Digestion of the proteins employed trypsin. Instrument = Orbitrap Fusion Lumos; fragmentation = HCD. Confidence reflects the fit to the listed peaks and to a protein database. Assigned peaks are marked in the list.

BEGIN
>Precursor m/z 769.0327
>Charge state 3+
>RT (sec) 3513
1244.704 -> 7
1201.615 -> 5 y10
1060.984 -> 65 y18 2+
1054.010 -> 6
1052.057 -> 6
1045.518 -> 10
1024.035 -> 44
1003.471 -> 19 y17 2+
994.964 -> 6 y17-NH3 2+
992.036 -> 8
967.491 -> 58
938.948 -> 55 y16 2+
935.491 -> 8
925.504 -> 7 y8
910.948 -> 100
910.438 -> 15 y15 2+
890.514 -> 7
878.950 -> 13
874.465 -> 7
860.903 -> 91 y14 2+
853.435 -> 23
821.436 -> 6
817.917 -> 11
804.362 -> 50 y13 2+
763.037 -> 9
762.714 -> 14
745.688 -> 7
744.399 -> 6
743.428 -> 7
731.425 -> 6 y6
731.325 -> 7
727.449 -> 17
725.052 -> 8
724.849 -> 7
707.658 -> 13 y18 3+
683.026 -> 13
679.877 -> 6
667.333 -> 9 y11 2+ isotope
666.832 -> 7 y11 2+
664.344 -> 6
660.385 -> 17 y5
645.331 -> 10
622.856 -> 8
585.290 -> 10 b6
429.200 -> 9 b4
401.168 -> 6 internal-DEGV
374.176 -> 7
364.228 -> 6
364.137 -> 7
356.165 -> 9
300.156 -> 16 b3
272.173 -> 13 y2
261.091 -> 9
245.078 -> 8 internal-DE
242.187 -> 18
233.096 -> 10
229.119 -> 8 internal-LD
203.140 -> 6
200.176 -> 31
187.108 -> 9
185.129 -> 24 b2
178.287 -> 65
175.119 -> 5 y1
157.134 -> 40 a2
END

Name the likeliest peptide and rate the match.
ALDEGVIC[Carbamidomethyl]DMFEGHAPYKPR
Conf.: 99%
Could also be: none in contention
Probably mixed in: EMLLDAM[Oxidation]ENPEKYPQLTIR, 3+, precursor 769.72. Ions: 261.09 = b2; 374.18 = b3; 727.45 = y6; 890.51 = y7; 1244.70 = y10